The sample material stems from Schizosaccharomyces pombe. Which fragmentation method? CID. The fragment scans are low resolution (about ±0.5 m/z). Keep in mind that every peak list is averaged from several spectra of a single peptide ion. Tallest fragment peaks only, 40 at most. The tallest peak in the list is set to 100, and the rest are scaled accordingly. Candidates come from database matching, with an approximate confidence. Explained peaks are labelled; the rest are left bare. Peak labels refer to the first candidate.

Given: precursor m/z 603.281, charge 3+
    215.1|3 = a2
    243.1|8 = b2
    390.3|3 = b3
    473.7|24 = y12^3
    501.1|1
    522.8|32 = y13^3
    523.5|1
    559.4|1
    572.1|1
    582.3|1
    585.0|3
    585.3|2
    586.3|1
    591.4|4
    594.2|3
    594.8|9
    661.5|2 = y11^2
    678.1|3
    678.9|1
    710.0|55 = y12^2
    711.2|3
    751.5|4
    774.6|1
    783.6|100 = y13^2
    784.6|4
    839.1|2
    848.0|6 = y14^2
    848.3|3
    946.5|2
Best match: IEFPETM[Oxidation]DESGQRPR
Confidence in the match: very likely, 90%
Not ruled out: -
Theoretical neutral mass: 1806.8207 Da; Explained intensity: 82%; Source protein: DNA-directed RNA polymerase II subunit rpb1 (rpb1, P36594); Protein positions: 37-51; Species: Schizosaccharomyces pombe; Order taken from the database: E5-R15